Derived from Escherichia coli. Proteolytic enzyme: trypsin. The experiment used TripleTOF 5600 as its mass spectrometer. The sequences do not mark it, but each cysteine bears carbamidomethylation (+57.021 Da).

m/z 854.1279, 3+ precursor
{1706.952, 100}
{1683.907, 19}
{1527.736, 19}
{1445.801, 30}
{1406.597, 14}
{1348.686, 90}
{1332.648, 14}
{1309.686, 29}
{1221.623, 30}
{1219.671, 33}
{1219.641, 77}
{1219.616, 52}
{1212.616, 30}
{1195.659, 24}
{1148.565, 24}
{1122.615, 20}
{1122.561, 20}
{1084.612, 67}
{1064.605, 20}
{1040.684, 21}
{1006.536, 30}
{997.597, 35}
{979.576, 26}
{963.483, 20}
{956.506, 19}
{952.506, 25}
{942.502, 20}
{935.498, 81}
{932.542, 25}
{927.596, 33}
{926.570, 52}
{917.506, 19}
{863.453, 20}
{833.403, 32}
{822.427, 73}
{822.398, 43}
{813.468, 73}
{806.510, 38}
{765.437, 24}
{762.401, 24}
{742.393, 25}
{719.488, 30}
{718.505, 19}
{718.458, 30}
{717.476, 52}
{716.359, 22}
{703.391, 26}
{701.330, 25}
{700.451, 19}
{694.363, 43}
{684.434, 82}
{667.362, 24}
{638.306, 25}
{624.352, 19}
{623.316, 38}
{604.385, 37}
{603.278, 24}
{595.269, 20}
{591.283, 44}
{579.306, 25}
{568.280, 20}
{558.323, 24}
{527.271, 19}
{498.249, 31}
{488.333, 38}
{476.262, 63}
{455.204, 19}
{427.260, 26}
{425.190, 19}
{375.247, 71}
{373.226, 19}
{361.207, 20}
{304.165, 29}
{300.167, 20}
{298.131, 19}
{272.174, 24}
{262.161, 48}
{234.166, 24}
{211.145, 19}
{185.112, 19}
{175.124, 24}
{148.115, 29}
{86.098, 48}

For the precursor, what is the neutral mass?
Result 2559.362 Da; calc: (m/z − 1.00728) × 3.

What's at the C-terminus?
That is lysine (K).

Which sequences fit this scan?
(me2)-FQTAFAQLADNLQSALEPILADK(me2)
Assignment confidence: 90%

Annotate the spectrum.
86.098 [Imm-L/I]; 148.115 [a1]; 304.165 [b2]; 361.207 [y3]; 623.316 [b5]; 684.434 [y6]; 694.363 [b6]; 813.468 [y7]; 822.427 [b7]; 917.506 [b8-H2O]; 926.570 [y8]; 935.498 [b8]; 979.576 [y9-H2O]; 997.597 [y9]; 1006.536 [b9]; 1084.612 [y10]; 1195.659 [y11-NH3]; 1348.686 [b12]

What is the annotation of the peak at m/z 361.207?
For m/z 361.207, the assignment is y3: the last 3 residues (ADK), charge 1+.

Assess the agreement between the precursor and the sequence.
The mass error is +1.3 ppm, as the calculated m/z is 854.1268.

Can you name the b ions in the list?
b2, b5, b6, b7, b8, b9 and b12.

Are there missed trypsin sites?
No missed sites.